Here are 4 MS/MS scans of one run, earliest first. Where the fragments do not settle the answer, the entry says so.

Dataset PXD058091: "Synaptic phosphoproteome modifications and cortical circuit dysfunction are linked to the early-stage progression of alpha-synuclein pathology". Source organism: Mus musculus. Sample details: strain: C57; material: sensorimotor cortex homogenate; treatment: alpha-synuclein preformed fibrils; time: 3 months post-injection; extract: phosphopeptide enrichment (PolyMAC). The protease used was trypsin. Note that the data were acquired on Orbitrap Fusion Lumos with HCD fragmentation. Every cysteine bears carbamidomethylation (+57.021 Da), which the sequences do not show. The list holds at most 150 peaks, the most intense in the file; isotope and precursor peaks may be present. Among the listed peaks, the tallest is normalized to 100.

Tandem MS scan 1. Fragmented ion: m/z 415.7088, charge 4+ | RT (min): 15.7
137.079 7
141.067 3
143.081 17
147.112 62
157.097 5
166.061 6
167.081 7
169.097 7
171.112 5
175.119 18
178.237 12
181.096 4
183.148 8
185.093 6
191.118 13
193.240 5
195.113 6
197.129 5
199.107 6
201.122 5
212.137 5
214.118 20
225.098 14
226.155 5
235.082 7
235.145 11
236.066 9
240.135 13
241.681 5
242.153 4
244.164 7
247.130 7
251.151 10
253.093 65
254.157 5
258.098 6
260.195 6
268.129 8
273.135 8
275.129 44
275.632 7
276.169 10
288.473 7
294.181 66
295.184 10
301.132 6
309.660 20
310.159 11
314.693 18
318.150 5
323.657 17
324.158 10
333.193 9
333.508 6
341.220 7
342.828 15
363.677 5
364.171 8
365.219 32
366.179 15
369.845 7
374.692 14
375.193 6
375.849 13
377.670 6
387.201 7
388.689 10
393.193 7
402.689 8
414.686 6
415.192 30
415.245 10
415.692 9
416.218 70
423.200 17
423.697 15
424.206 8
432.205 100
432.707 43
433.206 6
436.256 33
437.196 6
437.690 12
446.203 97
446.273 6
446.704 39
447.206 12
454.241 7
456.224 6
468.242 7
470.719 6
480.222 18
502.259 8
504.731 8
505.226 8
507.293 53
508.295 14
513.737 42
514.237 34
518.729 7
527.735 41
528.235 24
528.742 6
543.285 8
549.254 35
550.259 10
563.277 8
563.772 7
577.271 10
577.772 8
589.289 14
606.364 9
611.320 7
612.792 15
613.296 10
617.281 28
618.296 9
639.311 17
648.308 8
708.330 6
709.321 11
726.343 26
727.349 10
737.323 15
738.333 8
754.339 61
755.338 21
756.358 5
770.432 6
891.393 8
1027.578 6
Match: DHLNHHHYVAAAFK
Confidence: 0.99
Could also be: -
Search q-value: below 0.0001
Species: Mus musculus
Neutral mass: 1658.806 Da
Residues the ladder does not order: D1-H2
Peaks accounted for: internal AA 143.081, y1 147.112, internal VA 171.112, internal AAA 214.118, a2 225.098, b2-18 235.082, internal HL 251.151, b2 253.093, internal HY-28 273.135, y2-18 276.169, y2 294.181, y2 isotope 295.184, internal HY 301.132, y3 365.219, b3 366.179, b6^2+ 377.670, y4 436.256, b7-18^2+ 437.196, b7-17^2+ 437.690, b7^2+ 446.203, b7^2+ isotope 446.704, b7^2+ 2nd isotope 447.206, b12^3+ 456.224, b4 480.222, y5 507.293, y5 isotope 508.295, b8-18^2+ 518.729, b8^2+ 527.735, b8^2+ isotope 528.235, b8^2+ 2nd isotope 528.742, b9^2+ 577.271, b9^2+ isotope 577.772, a5 589.289, y6 606.364, b10^2+ 612.792, b10^2+ isotope 613.296, b5 617.281, b11^2+ 648.308, a6 726.343, a6 isotope 727.349, b6-17 737.323, b6-17 isotope 738.333, b6 754.339, b6 isotope 755.338, b7 891.393

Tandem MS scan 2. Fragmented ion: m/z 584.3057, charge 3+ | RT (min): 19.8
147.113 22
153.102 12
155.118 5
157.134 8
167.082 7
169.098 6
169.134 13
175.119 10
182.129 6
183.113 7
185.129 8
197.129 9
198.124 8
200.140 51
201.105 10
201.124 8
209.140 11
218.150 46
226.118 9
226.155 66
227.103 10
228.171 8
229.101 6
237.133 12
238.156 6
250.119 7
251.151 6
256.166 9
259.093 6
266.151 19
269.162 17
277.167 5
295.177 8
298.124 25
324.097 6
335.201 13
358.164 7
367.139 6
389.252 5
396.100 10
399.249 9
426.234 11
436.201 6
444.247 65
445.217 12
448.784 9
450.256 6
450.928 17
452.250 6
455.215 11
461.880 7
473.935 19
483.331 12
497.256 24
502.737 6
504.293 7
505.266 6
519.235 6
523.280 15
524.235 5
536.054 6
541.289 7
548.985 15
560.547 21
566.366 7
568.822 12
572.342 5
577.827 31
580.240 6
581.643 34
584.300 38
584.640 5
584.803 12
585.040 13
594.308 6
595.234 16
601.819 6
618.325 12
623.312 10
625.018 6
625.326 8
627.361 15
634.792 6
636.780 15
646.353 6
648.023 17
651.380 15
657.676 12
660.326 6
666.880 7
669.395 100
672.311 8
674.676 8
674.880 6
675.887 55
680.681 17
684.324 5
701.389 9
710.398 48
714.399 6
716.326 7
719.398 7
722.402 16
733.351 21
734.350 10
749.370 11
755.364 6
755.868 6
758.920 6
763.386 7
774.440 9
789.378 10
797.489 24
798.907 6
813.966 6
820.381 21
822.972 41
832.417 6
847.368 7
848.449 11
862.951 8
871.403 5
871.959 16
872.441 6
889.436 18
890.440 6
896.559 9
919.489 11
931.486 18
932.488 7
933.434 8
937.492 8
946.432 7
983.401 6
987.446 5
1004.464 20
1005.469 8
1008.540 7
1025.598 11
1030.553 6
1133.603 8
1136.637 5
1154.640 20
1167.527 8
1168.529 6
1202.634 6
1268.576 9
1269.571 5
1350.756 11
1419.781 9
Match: LAQVS(ph)PRGINAIFER
Confidence: 0.90
Could also be: -
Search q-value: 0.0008
Neutral mass: 1749.895 Da
Residues the ladder does not order: L1-A2, Q3-R7, I9-A11, F13-E14
Peaks accounted for: a2 157.134, y1 175.119, b2 185.129, y3^2+ 226.118, b3-18 295.177, b8^2+ 445.217, y10-18^2+ 577.827, b11^2+ 594.308, y5-17 618.325, b7 832.417, b8-18 871.403, b8 889.436, b8 isotope 890.440, y8 919.489, y10-18 1154.640

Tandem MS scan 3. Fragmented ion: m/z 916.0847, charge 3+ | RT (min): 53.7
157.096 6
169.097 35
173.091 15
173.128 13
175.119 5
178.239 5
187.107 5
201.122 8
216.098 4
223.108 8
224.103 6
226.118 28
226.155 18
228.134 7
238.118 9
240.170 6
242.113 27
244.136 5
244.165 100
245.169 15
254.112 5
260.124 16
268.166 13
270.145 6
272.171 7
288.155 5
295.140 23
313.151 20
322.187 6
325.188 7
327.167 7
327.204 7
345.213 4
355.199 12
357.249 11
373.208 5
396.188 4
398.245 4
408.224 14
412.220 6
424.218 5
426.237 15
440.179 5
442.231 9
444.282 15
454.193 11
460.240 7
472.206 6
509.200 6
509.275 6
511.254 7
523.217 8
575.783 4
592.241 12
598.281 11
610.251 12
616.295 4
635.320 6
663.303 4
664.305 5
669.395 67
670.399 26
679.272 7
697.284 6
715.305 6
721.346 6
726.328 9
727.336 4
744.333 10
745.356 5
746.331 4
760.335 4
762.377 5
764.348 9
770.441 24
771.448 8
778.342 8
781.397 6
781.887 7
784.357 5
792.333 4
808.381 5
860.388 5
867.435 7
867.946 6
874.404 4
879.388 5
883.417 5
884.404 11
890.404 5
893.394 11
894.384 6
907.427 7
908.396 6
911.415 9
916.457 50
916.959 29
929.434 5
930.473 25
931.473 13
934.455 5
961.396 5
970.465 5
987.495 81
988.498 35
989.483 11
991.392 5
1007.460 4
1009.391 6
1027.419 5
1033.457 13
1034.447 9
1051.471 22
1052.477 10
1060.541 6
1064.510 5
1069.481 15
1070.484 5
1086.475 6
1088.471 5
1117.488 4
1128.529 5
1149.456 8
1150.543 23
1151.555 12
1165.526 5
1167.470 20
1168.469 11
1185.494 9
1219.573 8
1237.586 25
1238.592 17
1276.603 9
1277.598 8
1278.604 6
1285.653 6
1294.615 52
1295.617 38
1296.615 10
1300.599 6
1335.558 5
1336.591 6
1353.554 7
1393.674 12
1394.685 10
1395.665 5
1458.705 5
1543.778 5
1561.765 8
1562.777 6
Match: TASISSS(ph)PSEGTPAVGSYGCTPQSLPK
Confidence: 0.75
Could also be: TASISS(ph)SPSEGTPAVGSYGCTPQSLPK - 0.10; TASISSSPS(ph)EGTPAVGSYGCTPQSLPK - 0.10
Positional isomers that this scan does not fully resolve.
Species: Mus musculus
Neutral mass: 2745.232 Da
Peaks accounted for for the first candidate: internal VG 157.096, internal PA 169.097, b2 173.091, internal SI-28 173.128, internal SI 201.122, internal QS 216.098, internal PQ 226.118, y2-18 226.155, internal AVG 228.134, b3-18 242.113, y2 244.165, y2 isotope 245.169, b3 260.124, internal PAV 268.166, internal TPA 270.145, internal SIS 288.155, internal PQS-18 295.140, internal PQS 313.151, internal PAVG 325.188, internal TPQ 327.167, a4 345.213, b4-18 355.199, y3 357.249, b4 373.208, internal PAVGS 412.220, internal PQSL 426.237, b5-18 442.231, y4 444.282, b5 460.240, internal PSEGT 472.206, y10^2+ 575.783, b7-98 616.295, y6 669.395, y6 isotope 670.399, y7 770.441, y7 isotope 771.448, y15^2+ 781.397, p-98^3+ 883.417, y8 930.473, y8 isotope 931.473, y9-17 970.465, y9 987.495, y9 isotope 988.498, b10-18 1009.391, y10 1150.543, y10 isotope 1151.555, y11-18 1219.573, y11 1237.586, y11 isotope 1238.592, y12-18 1276.603, y12-18 isotope 1277.598, y12-18 2nd isotope 1278.604, y12 1294.615, y12 isotope 1295.617, y12 2nd isotope 1296.615, b14-18 1335.558, b14 1353.554, y13 1393.674, y13 isotope 1394.685, y15 1561.765, y15 isotope 1562.777

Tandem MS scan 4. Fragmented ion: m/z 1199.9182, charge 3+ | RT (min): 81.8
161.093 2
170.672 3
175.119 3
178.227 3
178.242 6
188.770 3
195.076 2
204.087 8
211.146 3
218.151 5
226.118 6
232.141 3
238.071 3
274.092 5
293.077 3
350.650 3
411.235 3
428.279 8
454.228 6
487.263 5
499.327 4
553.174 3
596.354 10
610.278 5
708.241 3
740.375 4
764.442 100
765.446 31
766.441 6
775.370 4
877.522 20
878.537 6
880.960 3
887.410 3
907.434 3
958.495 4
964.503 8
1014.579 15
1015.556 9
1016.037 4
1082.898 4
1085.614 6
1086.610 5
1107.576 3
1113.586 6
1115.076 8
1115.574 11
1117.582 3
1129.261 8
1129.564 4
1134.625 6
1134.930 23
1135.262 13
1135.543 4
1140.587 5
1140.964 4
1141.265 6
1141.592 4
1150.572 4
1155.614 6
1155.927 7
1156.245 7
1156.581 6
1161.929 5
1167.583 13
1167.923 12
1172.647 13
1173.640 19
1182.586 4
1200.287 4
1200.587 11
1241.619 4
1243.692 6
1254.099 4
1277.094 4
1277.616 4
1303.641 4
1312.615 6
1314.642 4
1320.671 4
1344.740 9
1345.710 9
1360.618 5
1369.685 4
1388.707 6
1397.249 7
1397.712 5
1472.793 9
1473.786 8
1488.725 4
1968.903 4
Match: S(ph)SPQLDPLRKS(ph)PTMEQAVQTASAHLPAPAPVGR
Confidence: 0.50
Could also be: SS(ph)PQLDPLRKS(ph)PTMEQAVQTASAHLPAPAPVGR - 0.35
Positional isomers that this scan does not fully resolve.
Species: Mus musculus
Neutral mass: 3596.733 Da
Peaks accounted for for the first candidate: y1 175.119, internal PL 211.146, internal PQ 226.118, y2 232.141, y4-17 411.235, internal PQLD 454.228, y6 596.354, b6-98 610.278, y8 764.442, y8 isotope 765.446, y9 877.522, y10 1014.579, y20^2+ 1016.037, y11 1085.614, y11 isotope 1086.610, y22^2+ 1115.076, y22^2+ isotope 1115.574, y12-17 1155.614, y12 1172.647, y13 1243.692, y24-17^2+ 1254.099, y14 1344.740, y26-17^2+ 1388.707, y15 1472.793, y15 isotope 1473.786